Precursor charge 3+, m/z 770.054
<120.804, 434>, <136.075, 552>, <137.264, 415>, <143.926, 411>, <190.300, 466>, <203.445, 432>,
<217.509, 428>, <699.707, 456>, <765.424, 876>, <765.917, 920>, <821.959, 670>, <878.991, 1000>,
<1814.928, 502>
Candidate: EDGSYNIETALVVVEDDRKR - 60%
Measured neutral mass: 2307.140 Da
Assigned peaks:
<120.804, 434> <unassigned>, <136.075, 552> <imm(Y)>, <137.264, 415> <unassigned>, <143.926, 411> <unassigned>, <190.300, 466> <unassigned>, <203.445, 432> <unassigned>,
<217.509, 428> <unassigned>, <699.707, 456> <unassigned>, <765.424, 876> <y13(2+)>, <765.917, 920> <unassigned>, <821.959, 670> <y14(2+)>, <878.991, 1000> <y15(2+)>,
<1814.928, 502> <unassigned>

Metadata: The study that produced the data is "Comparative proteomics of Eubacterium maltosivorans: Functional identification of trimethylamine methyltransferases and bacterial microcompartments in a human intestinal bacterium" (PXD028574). Source organism: Eubacterium maltosivorans. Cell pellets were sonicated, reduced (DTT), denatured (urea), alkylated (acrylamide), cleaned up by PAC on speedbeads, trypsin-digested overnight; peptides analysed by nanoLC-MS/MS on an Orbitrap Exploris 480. Experimental condition: material: cells; medium: basal medium with 2.5 g/L peptone and 2.5 g/L yeast extract; treatment: betaine; dose: 20 mM; time: late exponential phase. Proteins were digested with trypsin. Precursors were fragmented using HCD; instrument: Orbitrap Exploris 480.